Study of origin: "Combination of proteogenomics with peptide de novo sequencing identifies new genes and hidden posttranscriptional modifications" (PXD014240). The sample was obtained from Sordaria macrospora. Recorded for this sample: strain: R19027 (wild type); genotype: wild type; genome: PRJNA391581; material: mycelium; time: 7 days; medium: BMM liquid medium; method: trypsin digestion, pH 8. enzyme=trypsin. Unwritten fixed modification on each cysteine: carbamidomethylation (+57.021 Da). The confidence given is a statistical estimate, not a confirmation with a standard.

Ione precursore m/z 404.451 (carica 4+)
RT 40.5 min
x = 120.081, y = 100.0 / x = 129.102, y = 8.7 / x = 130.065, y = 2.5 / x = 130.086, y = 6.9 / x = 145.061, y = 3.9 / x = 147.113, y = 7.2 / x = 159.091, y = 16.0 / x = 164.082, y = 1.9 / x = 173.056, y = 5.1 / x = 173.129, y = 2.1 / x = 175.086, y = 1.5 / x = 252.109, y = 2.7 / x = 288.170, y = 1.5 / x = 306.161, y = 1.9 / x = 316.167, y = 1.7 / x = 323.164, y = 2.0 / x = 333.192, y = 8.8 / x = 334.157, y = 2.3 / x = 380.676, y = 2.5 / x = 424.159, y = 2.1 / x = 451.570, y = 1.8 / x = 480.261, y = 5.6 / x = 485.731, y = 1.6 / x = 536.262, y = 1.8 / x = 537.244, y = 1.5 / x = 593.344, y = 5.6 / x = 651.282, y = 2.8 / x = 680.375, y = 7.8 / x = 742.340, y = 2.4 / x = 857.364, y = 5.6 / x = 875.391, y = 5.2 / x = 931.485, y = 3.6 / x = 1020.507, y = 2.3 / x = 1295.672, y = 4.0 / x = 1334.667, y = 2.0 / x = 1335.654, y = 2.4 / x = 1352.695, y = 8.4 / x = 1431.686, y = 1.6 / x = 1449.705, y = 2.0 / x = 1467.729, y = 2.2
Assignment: FN(+0.98)GGGHINHSLFWK
Confidence: 0.95
Next best: n/a
Source protein: Superoxide dismutase (SMACR_03915, A0A8S9A464) | Measured neutral mass: 1613.775 Da | Order not fixed by the main ion series: G4-I7, N8-H9
Annotation:
* 120.081 = immonium F
* 129.102 = y1-H2O
* 130.086 = y1-NH3
* 145.061 = internal N(+0.98)G-CO
* 147.113 = y1
* 159.091 = immonium W
* 173.056 = internal N(+0.98)G
* 252.109 = internal NH
* 306.161 = internal FW-CO
* 316.167 = y2-NH3
* 333.192 = y2
* 334.157 = internal FW
* 451.570 = y12³⁺
* 480.261 = y3
* 593.344 = y4
* 680.375 = y5
* 931.485 = y7
* 1295.672 = y11
* 1334.667 = y12-H2O
* 1335.654 = y12-NH3
* 1352.695 = y12
* 1449.705 = y13-H2O
* 1467.729 = y13